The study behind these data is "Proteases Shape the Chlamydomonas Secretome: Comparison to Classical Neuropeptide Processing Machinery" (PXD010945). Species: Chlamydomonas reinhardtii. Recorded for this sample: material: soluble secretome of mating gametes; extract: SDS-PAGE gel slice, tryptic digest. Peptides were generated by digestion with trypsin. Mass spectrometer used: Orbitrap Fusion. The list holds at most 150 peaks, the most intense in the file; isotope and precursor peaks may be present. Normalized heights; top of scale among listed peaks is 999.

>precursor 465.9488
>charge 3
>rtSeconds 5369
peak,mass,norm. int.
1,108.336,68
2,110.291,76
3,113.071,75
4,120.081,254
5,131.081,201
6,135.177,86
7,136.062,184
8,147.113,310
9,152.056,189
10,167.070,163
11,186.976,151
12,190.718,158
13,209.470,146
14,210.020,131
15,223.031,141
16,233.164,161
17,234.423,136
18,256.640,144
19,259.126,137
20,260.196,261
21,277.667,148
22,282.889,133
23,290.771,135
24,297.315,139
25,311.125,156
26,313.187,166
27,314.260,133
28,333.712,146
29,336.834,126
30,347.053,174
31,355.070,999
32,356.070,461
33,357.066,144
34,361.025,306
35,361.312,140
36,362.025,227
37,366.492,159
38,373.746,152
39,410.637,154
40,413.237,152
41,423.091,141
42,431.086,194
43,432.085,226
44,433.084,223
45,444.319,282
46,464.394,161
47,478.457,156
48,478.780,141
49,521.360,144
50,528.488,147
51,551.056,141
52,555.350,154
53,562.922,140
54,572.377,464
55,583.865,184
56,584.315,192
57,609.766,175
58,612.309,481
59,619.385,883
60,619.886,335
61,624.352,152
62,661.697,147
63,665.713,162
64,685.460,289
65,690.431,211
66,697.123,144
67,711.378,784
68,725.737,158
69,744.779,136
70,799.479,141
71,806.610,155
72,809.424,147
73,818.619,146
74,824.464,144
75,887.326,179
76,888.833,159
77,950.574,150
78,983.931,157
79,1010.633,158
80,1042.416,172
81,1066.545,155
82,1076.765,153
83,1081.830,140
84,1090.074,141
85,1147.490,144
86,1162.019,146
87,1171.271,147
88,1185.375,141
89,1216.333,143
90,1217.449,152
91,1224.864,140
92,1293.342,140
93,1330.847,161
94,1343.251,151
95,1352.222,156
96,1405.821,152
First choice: GTARPEVLQALLK
Estimated probability: 99%
Modified residues: none | Molecular formula: C62H110N18O18 | Monoisotopic mass: 1394.8245 Da | Explained intensity: 27% | Cleavages seen: 8 of 12 | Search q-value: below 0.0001 | Protein match: magnesium chelatase (CHLRE_11g477625v5, A0A2K3D8F4) | Position in protein: 1581-1593 | Taxon: Chlamydomonas reinhardtii | Observed mass: 1394.825 Da
Interpreted peaks: 131.081 a2 | 147.113 y1 | 260.196 y2 | 313.187 internal-LQA | 444.319 y4 | 555.350 y5-17 | 572.377 y5 | 583.865 y10^2 | 584.315 a6 | 612.309 b6 | 619.385 y11^2 | 619.886 y11^2 13C | 685.460 y6 | 711.378 b7 | 824.464 b8